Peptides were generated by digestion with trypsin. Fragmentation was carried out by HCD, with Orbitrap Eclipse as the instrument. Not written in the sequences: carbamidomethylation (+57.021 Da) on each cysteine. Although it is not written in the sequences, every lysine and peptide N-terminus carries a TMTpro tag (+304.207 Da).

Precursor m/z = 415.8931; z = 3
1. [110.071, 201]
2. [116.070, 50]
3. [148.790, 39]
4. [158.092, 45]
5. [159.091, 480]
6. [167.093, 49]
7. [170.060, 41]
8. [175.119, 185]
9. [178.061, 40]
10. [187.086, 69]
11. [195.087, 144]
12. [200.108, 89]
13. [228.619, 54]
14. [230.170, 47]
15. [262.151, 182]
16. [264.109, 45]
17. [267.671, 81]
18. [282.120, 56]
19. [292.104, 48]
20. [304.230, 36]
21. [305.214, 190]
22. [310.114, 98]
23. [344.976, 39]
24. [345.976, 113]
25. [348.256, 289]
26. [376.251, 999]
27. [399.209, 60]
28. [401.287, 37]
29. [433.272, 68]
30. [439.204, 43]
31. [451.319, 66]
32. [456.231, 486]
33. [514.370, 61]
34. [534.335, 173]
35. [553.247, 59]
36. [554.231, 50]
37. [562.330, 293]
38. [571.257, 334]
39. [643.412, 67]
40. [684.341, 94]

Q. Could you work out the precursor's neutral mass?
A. The m/z less the proton mass (1.00728), all multiplied by 3, is 1244.657 Da.

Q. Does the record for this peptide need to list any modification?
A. No reportable modification.

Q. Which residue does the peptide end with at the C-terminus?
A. Arginine, written R.

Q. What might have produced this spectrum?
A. AWLDGHSR - almost certain

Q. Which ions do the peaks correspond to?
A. 110.071 -> imm H, 158.092 -> y1-NH3, 159.091 -> imm W, 167.093 -> internal GH-CO, 175.119 -> y1, 195.087 -> internal GH, 200.108 -> y3^2+, 228.619 -> y4^2+, 262.151 -> y2, 264.109 -> internal GHS-H2O, 282.120 -> internal GHS, 305.214 -> cleaved tag, 310.114 -> internal DGH, 348.256 -> a1, 376.251 -> b1, 399.209 -> y3, 439.204 -> y4-NH3, 456.231 -> y4, 534.335 -> a2, 553.247 -> y5-H2O, 554.231 -> y5-NH3, 562.330 -> b2, 571.257 -> y5, 684.341 -> y6

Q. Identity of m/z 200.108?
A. At m/z 200.108: y3^2+, corresponding to the last 3 residues (HSR), charge 2+.